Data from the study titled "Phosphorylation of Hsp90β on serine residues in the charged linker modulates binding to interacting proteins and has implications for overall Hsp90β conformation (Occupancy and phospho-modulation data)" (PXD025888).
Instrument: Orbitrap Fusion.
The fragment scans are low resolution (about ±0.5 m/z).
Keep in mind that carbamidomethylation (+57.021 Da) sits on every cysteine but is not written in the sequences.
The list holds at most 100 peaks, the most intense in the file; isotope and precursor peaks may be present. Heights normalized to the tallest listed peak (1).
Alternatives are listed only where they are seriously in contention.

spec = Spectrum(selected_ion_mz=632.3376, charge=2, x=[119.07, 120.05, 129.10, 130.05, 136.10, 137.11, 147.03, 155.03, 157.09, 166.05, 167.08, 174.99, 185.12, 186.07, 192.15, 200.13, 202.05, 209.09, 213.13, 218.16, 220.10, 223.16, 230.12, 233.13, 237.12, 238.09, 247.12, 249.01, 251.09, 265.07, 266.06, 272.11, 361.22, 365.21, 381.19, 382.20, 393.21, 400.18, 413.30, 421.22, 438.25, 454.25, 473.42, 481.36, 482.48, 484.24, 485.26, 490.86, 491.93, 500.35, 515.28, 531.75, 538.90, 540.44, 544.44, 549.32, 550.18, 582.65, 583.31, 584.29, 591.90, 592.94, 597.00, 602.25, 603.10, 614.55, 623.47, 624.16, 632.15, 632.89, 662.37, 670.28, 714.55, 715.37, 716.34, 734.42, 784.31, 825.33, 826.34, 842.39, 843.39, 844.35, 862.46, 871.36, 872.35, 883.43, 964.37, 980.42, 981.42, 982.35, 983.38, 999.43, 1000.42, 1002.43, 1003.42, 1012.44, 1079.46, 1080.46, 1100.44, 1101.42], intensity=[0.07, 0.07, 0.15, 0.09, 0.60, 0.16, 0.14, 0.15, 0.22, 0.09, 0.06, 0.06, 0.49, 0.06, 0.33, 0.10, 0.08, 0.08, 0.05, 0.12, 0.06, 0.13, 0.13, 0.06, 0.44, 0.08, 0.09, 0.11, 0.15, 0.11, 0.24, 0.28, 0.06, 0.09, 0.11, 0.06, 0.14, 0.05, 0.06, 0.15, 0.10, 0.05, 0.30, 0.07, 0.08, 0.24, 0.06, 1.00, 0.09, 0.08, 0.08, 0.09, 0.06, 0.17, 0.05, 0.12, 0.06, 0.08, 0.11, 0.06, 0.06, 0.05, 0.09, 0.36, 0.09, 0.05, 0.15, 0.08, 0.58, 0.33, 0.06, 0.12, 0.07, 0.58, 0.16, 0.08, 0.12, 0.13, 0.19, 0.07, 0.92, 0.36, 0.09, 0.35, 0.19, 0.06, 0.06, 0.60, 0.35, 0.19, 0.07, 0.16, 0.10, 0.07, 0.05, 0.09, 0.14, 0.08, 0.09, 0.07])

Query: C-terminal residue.
That is arginine (R).

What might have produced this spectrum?
ALVHQLSNESR(+10)
Confidence: confident, 99%

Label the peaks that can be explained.
y2 272.11, y4 515.28, y5 602.25, y6 715.37, y7 843.39, y8 980.42, y8++ 490.86, y10++ 597.00, b4 421.22, b5 549.32, b6 662.37, y7-NH3 826.34, a2 157.09, a4 393.21, y1 or b2 185.12, y9++ or b10++ 540.44, y9 or b10 1079.46, parent-H2O++ 623.47, y5 isotope 603.10, y6 isotope 716.34, y7 isotope 844.35, y8 isotope 981.42

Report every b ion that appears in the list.
b4, b5 and b6.